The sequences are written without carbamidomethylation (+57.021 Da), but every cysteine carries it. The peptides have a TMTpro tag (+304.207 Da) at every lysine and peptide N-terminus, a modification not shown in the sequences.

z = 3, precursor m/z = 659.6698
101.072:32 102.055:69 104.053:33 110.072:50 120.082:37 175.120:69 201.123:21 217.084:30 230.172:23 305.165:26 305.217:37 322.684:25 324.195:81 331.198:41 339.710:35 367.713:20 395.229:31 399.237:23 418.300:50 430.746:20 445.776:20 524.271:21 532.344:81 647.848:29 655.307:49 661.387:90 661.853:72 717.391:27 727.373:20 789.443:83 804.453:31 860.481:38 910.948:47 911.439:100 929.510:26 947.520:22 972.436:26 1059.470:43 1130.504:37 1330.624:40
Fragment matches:
y1 175.120
y4 524.271
y5 655.307
y8 972.436
y9 1059.470
y10 1130.504
y12 1330.624
b3^2 324.195
b4^2 367.713
b10^2 661.853
b11^2 727.373
y2-NH3 305.165
b4-NH3 717.391
int. SL 201.123
Imm-E 102.055
Imm-M 104.053
Imm-F 120.082
intact tag 305.217
Possible identities:
* RADSLASSTEMAMFR (0.99)
Modifications: only the fixed ones; Monoisotopic mass: 1975.9780 Da; Bonds covered: 8 of 14; Organism: Mus musculus

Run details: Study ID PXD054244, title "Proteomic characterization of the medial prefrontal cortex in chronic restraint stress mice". Species sampled: Mus musculus. Conditions of this sample: material: medial prefrontal cortex. Digestion of the proteins employed trypsin. Recorded on Orbitrap Fusion Lumos.